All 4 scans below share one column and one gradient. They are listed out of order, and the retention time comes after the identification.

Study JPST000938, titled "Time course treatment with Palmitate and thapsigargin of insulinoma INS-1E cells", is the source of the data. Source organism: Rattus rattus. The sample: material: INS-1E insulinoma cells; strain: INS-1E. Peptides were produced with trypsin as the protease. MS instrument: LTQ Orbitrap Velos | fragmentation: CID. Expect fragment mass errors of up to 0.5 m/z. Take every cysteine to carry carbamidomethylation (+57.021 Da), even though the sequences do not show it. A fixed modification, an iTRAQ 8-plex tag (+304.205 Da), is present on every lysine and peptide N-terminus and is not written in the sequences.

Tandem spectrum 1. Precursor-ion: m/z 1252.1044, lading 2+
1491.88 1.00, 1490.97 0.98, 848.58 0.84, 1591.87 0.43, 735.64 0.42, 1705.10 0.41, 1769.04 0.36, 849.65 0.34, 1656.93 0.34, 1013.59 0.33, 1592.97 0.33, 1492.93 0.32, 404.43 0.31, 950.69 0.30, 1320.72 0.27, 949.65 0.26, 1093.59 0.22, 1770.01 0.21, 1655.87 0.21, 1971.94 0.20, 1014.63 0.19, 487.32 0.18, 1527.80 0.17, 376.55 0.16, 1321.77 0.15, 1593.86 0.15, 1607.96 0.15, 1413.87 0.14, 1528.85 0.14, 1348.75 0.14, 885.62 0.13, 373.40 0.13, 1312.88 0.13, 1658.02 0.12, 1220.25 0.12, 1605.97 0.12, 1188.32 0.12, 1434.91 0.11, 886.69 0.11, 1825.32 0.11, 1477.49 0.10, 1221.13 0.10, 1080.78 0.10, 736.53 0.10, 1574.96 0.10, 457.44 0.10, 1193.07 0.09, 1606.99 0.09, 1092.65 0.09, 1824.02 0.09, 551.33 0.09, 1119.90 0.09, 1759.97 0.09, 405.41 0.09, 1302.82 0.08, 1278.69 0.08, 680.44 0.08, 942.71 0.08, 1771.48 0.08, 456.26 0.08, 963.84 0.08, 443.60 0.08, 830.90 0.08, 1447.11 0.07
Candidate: VM[Oxidation]EM[Oxidation]ADGIEVEDLPQFTSR - almost certain, 99%
What each peak is: y6 (735.64), y7 (848.58), y8 (963.84), y9 (1092.65), y11 (1320.72), y13 (1490.97), y14 (1605.97), y16 (1824.02), b1 (404.43), b2 (551.33), b3 (680.44), b6 (1013.59), b12 (1655.87), b13 (1769.04), y11-H2O (1302.82), a1 (376.55), b1 isotope (405.41), y6 isotope (736.53), y7 isotope (849.65), b6 isotope (1014.63), y11 isotope (1321.77), y13 isotope (1491.88), y14 isotope (1606.99), b13 isotope (1770.01)
Elution time: 44.5 minutes

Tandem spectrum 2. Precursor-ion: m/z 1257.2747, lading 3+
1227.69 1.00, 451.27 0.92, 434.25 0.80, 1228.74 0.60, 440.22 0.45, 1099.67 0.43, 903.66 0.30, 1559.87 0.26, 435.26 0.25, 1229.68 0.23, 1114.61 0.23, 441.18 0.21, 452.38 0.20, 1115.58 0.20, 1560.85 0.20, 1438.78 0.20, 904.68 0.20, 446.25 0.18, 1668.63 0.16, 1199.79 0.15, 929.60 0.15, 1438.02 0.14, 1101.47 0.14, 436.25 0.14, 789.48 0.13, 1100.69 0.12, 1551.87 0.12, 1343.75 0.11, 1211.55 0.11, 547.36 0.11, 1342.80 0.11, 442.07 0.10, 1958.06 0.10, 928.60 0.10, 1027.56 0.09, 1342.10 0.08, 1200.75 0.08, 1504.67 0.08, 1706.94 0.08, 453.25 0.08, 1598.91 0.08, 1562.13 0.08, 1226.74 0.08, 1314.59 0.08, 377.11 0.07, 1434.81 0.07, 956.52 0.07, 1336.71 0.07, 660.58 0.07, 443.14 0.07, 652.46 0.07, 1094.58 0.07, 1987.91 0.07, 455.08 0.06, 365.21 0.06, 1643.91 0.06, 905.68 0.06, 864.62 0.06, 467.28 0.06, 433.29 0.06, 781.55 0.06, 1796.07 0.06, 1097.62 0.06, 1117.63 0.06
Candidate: ELLENPVQPINDM[Oxidation]SYFGCLDSVM[Oxidation]ENSK - almost certain, 99%
What each peak is: y1 (451.27), y3 (652.46), y4 (781.55), y5 (928.60), y6 (1027.56), y7 (1114.61), y8 (1229.68), y9 (1342.80), y12 (1706.94), y26++ (1668.63), b1 (434.25), b2 (547.36), b3 (660.58), b4 (789.48), b5 (903.66), b7 (1099.67), b8 (1227.69), b11 (1551.87), y1-H2O (433.29), y8-H2O (1211.55), b13-H2O (1796.07), a8 (1199.79), y16-NH3++ or y16-H2O++ (1101.47), y11 or b24++ (1559.87), b1 isotope (435.26), y1 isotope (452.38), b5 isotope (904.68), b7 isotope (1100.69), y7 isotope (1115.58), b8 isotope (1228.74)
Elution time: 47.7 minutes

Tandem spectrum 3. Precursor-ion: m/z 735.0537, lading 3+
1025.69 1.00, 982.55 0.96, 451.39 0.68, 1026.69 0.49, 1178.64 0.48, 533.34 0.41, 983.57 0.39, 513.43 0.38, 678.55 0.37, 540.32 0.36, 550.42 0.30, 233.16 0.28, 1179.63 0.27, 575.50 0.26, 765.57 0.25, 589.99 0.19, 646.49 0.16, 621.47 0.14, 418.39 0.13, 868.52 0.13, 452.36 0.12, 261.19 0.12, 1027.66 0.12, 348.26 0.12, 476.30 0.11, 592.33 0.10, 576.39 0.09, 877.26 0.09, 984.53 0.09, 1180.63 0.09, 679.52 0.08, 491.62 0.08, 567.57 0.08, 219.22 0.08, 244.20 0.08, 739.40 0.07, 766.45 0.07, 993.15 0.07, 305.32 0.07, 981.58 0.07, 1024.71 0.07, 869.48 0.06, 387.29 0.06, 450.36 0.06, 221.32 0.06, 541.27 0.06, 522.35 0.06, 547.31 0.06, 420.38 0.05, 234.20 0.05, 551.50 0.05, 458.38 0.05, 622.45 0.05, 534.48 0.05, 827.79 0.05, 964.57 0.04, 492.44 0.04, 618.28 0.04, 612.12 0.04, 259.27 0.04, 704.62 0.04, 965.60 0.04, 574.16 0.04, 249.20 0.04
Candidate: DGDFENPVPYSGAVK - almost certain, 99%
What each peak is: y1 (451.39), y2 (550.42), y3 (621.47), y4 (678.55), y5 (765.57), y7 (1025.69), y7++ (513.43), b1 (420.38), b3 (592.33), b4 (739.40), b5 (868.52), b6 (982.55), b7++ (540.32), b8 (1178.64), b8++ (589.99), b14++ (877.26), b6-H2O (964.57), y1 isotope (452.36), y2 isotope (551.50), y3 isotope (622.45), y4 isotope (679.52), y5 isotope (766.45), b5 isotope (869.48), b6 isotope (983.57), y7 isotope (1026.69), b8 isotope (1179.63)
Elution time: 38.9 minutes

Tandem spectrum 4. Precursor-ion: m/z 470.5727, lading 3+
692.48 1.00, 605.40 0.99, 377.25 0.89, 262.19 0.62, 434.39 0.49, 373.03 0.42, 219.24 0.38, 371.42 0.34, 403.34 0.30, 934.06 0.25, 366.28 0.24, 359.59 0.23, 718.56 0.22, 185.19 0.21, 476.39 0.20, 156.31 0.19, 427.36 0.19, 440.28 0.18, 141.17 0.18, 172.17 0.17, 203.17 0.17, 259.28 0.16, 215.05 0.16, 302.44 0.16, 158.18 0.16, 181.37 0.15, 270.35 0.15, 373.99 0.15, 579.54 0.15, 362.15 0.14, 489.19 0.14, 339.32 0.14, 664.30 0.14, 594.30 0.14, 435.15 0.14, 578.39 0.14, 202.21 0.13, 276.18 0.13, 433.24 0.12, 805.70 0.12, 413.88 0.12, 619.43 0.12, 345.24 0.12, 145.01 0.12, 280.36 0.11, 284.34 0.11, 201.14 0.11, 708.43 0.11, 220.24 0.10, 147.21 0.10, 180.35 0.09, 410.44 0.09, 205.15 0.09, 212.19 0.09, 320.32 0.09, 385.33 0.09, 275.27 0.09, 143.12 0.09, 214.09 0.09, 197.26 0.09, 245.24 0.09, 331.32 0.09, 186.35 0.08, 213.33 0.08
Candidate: EEEIEVDSR - almost certain, 99%
What each peak is: y2 (262.19), y3 (377.25), y4 (476.39), y5 (605.40), y6 (718.56), b1 (434.39), b3 (692.48), b4++ (403.34), y1-NH3 (158.18), y2-NH3 (245.24)
Elution time: 24.4 minutes